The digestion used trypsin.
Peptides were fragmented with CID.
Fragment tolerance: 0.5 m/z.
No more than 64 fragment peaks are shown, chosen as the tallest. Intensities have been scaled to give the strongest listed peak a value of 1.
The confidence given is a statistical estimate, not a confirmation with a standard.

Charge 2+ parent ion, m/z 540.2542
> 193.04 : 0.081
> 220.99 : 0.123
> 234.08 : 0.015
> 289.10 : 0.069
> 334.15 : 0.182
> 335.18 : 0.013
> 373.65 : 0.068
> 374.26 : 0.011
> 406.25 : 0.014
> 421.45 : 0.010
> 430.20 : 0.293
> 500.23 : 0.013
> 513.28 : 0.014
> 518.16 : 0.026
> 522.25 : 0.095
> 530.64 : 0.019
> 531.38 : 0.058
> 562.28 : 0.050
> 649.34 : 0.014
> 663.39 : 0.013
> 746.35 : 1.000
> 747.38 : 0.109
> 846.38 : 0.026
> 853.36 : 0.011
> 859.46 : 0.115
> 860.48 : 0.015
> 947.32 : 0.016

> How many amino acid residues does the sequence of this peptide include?
10 residues long.

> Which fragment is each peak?
- a2+, 193.04
- b2+, 220.99
- b3+, 334.15
- y7++, 373.65
- y4+, 406.25
- y8++, 430.20
- y5-NH3+, 518.16
- precursor-H2O++, 531.38
- y7+, 746.35
- y7+ M+1, 747.38
- b8+, 846.38
- y8+, 859.46
- y8+ M+1, 860.48

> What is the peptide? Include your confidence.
{"GYLPNEGDSK": "99%"}

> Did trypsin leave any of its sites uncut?
None.

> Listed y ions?
y4, y7 and y8.

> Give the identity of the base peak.
The ion y7+ accounts for m/z 746.35: the last 7 residues (PNEGDSK), charge 1+.